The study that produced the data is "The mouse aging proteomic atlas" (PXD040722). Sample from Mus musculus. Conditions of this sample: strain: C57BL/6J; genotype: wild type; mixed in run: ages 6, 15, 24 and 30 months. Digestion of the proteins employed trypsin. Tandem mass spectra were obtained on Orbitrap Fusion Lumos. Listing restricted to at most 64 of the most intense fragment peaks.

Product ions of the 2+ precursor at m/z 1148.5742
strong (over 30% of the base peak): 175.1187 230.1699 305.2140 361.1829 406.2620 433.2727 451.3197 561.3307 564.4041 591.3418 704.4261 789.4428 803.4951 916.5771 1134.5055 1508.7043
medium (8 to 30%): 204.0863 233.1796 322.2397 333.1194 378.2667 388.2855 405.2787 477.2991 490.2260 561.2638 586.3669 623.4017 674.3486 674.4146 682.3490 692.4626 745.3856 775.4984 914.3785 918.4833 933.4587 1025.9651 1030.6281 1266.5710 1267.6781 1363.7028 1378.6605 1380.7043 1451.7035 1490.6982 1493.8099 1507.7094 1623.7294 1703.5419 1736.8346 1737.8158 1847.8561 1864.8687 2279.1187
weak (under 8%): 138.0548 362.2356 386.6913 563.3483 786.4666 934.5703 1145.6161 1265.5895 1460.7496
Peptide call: (tmtpro)-QQLDELNW(diox)STALAEGER 90%
Modified residues: a TMTpro tag on the N-terminus and dioxidation on W8 | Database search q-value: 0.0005 | Protein: Synemin (Synm, Q70IV5) | Residues: 69-85
Assigned peaks:
y1	175.1187
intact tag	305.2140
y3	361.1829
a1	405.2787
b1	433.2727
y4	490.2260
y5	561.2638
b2	561.3307
y6	674.3486
b3	674.4146
y7	745.3856
b4	789.4428
b5	918.4833
y9	933.4587
y10-17	1134.5055
b7	1145.6161
y11	1265.5895
y12	1378.6605
y13	1507.7094